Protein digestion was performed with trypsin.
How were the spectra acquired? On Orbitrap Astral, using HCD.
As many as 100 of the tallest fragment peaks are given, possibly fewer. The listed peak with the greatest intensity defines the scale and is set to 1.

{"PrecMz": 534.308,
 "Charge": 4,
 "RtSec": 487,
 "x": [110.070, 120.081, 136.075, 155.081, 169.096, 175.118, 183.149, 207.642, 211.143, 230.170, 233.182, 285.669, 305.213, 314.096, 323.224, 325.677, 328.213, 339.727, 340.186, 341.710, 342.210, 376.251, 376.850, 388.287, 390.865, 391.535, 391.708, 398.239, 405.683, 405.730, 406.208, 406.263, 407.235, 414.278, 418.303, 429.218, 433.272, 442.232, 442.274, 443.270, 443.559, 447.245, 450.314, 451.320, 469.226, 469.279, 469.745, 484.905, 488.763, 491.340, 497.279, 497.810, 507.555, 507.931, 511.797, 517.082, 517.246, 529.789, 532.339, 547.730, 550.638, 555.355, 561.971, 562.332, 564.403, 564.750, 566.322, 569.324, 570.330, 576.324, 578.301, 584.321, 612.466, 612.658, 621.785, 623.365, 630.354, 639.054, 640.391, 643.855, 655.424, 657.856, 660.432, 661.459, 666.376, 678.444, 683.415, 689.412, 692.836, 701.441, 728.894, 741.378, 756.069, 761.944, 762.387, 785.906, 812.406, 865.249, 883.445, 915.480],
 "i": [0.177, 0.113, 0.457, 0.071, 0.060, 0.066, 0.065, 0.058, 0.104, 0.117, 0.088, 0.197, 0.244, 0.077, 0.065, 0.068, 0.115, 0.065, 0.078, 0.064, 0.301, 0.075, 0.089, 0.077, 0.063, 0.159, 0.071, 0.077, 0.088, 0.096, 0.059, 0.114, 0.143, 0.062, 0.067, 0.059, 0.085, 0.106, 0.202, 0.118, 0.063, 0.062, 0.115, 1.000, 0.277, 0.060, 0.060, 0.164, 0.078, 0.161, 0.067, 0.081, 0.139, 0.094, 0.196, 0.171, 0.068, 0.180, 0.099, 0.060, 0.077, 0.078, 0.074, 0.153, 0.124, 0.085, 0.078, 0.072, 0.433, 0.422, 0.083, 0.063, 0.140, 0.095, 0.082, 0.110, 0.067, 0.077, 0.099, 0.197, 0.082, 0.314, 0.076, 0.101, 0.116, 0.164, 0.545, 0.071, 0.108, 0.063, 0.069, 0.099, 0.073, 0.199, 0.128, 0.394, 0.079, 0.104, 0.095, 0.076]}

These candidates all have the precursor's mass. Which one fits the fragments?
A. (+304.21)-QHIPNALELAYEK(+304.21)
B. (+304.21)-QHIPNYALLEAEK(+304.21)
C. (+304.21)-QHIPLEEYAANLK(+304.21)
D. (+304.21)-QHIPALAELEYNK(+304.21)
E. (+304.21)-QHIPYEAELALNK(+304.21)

Answer: C
Ion matches (b and y): 6 for A, 6 for B, 14 for C, 6 for D and 9 for E.

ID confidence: very high
Peak annotations: 110.070 [immonium H] | 136.075 [immonium Y] | 285.669 [b2++] | 305.213 [intact tag] | 339.727 [y3++] | 340.186 [int(PLE)] | 342.210 [b3++] | 433.272 [b1+] | 451.320 [y1+] | 469.226 [int(PLEE)] | 511.797 [b6++] | 564.403 [y2+] | 570.330 [b2+] | 576.324 [b7++] | 655.424 [a3+] | 657.856 [b8++] | 660.432 [y3-H2O+] | 678.444 [y3+] | 683.415 [b3+] | 728.894 [b10++] | 785.906 [b11++]